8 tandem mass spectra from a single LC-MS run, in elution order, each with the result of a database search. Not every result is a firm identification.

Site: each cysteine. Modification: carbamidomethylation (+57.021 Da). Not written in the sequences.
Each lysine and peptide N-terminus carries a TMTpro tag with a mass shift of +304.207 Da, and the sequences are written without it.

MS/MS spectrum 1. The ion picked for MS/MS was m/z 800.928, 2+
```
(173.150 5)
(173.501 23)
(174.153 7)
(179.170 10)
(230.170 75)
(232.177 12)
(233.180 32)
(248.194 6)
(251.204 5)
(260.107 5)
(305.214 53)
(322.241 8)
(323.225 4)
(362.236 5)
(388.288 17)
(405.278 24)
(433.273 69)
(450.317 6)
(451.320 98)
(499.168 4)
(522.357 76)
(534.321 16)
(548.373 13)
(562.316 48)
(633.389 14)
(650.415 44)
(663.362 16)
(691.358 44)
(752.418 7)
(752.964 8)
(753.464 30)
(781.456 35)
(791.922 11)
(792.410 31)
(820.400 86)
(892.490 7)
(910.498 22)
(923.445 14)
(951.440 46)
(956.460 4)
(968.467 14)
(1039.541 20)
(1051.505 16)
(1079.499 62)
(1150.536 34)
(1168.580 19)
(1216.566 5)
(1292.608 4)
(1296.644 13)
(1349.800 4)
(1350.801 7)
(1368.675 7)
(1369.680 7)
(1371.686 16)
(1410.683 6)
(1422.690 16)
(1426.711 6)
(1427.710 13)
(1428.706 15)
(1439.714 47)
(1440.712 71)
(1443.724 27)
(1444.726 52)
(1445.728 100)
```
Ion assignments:
451.32  y1
522.36  y2
650.42  y3
781.46  y4
910.50  y5
1039.54  y6
1168.58  y7
433.27  b1
562.32  b2
691.36  b3
820.40  b4
951.44  b5
1079.50  b6
1150.54  b7
633.39  y3-NH3
892.49  y5-H2O
405.28  a1
534.32  a2
663.36  a3
923.45  a5
1051.51  a6
791.92  p-H2O^2
792.41  p-NH3^2
260.11  internal-MQ
305.21  tag ion
Possible peptides:
* QEEEMQAK (99%)

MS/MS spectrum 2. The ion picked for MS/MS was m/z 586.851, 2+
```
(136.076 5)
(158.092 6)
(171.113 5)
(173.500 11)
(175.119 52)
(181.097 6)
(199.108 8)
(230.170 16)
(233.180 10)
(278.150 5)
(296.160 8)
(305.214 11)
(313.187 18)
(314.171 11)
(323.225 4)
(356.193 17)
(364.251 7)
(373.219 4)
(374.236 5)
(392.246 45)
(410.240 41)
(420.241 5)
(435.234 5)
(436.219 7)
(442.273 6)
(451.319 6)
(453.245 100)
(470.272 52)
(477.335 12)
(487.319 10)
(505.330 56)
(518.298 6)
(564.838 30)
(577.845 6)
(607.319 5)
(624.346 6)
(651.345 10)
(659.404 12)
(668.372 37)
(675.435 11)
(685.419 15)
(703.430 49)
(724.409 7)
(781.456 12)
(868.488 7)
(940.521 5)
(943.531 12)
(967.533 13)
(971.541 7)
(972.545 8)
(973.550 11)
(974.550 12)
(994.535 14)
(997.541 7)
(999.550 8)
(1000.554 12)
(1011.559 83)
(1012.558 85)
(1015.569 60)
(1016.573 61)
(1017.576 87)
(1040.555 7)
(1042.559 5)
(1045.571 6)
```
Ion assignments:
175.12  y1
442.27  y4
668.37  y6
781.46  y7
392.25  b1
505.33  b2
158.09  y1-NH3
651.35  y6-NH3
487.32  b2-H2O
364.25  a1
477.34  a2
577.85  p-H2O^2
305.21  tag ion
Possible peptides:
* SLPEPAVR (50%)

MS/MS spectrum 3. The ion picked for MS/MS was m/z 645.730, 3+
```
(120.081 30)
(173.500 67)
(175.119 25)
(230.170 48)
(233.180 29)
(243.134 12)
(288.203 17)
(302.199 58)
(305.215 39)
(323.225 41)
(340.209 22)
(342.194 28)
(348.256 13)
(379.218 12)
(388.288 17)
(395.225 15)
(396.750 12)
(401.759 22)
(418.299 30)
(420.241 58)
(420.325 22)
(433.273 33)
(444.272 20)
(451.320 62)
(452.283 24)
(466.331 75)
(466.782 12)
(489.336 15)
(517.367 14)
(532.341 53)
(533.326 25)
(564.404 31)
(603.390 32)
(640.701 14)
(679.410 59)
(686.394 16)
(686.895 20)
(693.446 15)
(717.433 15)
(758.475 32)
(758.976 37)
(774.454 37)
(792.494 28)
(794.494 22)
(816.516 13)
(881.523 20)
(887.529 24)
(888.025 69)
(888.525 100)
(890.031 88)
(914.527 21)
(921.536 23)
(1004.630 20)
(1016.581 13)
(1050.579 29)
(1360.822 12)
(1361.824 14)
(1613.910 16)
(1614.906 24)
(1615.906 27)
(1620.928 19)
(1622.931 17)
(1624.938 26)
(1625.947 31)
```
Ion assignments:
451.32  y1
564.40  y2
693.45  y3
794.49  y4
1004.63  y6
758.48  y10^2
420.24  b1
533.33  b2
401.76  b4^2
686.39  b9^2
914.53  b5-NH3
305.22  tag ion
686.90  b9^2 iso1
758.98  y10^2 iso1
Possible peptides:
* DIIREPLTELK (98%)

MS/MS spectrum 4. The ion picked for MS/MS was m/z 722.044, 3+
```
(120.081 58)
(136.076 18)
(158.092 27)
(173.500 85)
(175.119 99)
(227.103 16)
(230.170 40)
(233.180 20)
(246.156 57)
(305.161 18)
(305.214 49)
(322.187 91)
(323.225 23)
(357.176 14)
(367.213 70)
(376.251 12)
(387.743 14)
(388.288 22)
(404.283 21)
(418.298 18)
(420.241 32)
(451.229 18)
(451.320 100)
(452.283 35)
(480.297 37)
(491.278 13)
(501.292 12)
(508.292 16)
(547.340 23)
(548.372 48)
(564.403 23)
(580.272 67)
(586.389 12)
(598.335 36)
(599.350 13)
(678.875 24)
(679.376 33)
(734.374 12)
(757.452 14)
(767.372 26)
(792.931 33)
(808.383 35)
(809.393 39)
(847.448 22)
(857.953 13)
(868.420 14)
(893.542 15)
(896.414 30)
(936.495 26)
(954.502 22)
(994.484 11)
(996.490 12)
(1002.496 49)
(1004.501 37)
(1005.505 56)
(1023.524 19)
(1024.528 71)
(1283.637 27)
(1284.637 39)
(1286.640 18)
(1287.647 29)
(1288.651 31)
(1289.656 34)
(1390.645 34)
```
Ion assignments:
175.12  y1
322.19  y2
451.23  y3
580.27  y4
808.38  y6
1390.65  y11
809.39  y13^2
418.30  b1
547.34  b2
387.74  b4^2
678.88  b9^2
792.93  b11^2
158.09  y1-NH3
305.16  y2-NH3
757.45  b4-NH3
357.18  internal-LQD
120.08  imm. F
305.21  tag ion
679.38  b9^2 iso1
Possible peptides:
* LEARPELQDLDEEFR (99%)

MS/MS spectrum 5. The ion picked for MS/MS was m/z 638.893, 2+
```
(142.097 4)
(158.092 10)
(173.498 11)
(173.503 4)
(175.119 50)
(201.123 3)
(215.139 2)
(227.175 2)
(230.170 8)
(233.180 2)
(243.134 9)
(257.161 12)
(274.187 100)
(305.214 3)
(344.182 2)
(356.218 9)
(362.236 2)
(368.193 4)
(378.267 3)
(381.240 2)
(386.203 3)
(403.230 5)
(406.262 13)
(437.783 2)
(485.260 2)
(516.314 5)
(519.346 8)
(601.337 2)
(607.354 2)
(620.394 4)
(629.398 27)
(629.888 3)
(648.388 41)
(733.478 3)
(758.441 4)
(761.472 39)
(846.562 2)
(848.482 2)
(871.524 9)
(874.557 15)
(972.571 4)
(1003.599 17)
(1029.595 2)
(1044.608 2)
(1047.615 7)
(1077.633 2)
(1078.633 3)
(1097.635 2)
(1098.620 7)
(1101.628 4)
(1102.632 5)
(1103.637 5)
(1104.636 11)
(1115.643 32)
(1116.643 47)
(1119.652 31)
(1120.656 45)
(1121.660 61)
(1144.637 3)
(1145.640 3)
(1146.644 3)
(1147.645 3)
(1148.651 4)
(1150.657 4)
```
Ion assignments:
175.12  y1
403.23  y3
516.31  y4
629.40  y5
758.44  y6
871.52  y7
406.26  b1
519.35  b2
648.39  b3
761.47  b4
874.56  b5
158.09  y1-NH3
386.20  y3-NH3
378.27  a1
620.39  a3
733.48  a4
846.56  a5
629.89  p-H2O^2
356.22  internal-LEI
305.21  tag ion
Possible peptides:
* TLEILDLR (85%)

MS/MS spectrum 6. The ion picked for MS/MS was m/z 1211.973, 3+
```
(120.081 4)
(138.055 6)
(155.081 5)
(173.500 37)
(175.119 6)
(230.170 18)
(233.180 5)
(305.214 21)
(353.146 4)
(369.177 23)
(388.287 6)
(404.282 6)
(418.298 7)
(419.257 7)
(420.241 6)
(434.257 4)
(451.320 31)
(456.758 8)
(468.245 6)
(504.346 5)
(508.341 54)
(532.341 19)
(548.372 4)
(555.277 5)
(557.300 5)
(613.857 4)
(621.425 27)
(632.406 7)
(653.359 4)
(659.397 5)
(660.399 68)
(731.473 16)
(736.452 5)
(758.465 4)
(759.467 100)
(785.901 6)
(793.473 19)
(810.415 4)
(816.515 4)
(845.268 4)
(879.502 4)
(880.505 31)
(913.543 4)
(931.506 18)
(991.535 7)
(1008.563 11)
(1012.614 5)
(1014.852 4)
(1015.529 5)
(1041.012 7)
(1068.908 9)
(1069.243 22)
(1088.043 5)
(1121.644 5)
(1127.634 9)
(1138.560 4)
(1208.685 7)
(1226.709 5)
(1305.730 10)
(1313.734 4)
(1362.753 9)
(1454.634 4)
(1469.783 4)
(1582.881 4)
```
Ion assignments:
451.32  y1
508.34  y2
621.43  y3
736.45  y4
793.47  y5
880.51  y6
1008.56  y7
1121.64  y8
1208.69  y9
1305.73  y10
1362.75  y11
419.26  b2
532.34  b3
660.40  b4
759.47  b5
913.54  b7
1012.61  b8
1127.63  b9
1226.71  b10
1313.73  b11
991.54  y7-NH3
1469.78  b13-H2O
1582.88  b14-H2O
504.35  a3
632.41  a4
731.47  a5
155.08  internal-PG
369.18  internal-PGVD
468.25  internal-PGVDV
555.28  internal-PGVDVS
305.21  tag ion
Possible peptides:
* GGIQVPGVDVSSSLGGGSVEGQGPSLQSGDIGK (99%)

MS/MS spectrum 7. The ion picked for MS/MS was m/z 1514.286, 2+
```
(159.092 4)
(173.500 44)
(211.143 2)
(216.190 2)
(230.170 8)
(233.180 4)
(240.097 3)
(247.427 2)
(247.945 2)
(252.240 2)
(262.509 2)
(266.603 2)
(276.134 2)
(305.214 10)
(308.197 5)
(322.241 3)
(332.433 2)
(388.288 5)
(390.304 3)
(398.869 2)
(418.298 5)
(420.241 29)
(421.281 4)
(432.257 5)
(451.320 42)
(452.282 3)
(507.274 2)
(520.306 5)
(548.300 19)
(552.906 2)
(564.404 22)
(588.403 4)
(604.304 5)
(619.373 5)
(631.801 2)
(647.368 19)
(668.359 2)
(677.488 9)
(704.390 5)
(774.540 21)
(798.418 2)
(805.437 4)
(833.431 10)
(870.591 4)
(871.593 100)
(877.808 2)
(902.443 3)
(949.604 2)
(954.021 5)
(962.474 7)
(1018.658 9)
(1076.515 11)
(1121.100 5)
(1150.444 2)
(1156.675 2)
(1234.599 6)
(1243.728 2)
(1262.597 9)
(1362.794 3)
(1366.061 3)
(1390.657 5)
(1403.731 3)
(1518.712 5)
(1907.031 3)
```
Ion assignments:
451.32  y1
564.40  y2
677.49  y3
774.54  y4
871.59  y5
1018.66  y6
1362.79  y9
420.24  b1
548.30  b2
647.37  b3
704.39  b4
833.43  b5
962.47  b6
1076.52  b7
1262.60  b8
1390.66  b9
1518.71  b10
520.31  a2
619.37  a3
805.44  a5
1234.60  a8
211.14  internal-PL
276.13  internal-QF
308.20  internal-PPL
421.28  internal-PPLL
159.09  imm. W
305.21  tag ion
Possible peptides:
* DQVGEENWQQFSEQFPPLLK (99%)

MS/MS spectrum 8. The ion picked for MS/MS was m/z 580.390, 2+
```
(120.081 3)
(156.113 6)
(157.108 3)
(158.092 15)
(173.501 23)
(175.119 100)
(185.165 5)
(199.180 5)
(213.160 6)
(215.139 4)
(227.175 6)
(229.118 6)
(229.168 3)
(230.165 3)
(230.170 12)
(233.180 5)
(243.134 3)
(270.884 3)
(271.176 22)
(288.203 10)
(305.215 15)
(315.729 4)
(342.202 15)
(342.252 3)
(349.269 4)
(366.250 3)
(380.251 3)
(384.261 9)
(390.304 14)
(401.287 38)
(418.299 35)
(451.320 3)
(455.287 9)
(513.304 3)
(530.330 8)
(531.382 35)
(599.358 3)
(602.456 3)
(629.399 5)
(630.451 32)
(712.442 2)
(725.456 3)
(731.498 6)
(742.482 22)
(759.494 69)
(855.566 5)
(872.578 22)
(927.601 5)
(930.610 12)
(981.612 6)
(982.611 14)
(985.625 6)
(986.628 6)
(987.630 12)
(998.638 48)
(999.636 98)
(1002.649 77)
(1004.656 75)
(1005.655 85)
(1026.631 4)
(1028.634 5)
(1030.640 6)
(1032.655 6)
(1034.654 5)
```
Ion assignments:
175.12  y1
288.20  y2
401.29  y3
530.33  y4
629.40  y5
742.48  y6
418.30  b1
531.38  b2
630.45  b3
759.49  b4
872.58  b5
157.11  y1-H2O
158.09  y1-NH3
271.18  y2-NH3
384.26  y3-NH3
513.30  y4-NH3
725.46  y6-NH3
390.30  a1
602.46  a3
731.50  a4
185.17  internal-LV-CO
199.18  internal-LL-CO
213.16  internal-LV
215.14  internal-EL-CO
227.18  internal-LL
229.12  internal-VE
243.13  internal-EL
342.20  internal-LVE
455.29  internal-LVEL
305.22  tag ion
Possible peptides:
* ILVELLR (80%)
* LLVELIR (5%)
* LLVEILR (5%)
The sequence fits with Ile and with Leu.

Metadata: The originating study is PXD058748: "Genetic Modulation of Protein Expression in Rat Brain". The analysed material came from Rattus norvegicus. The proteins had been digested by trypsin. Mass spectrometer Orbitrap Fusion, fragmentation HCD.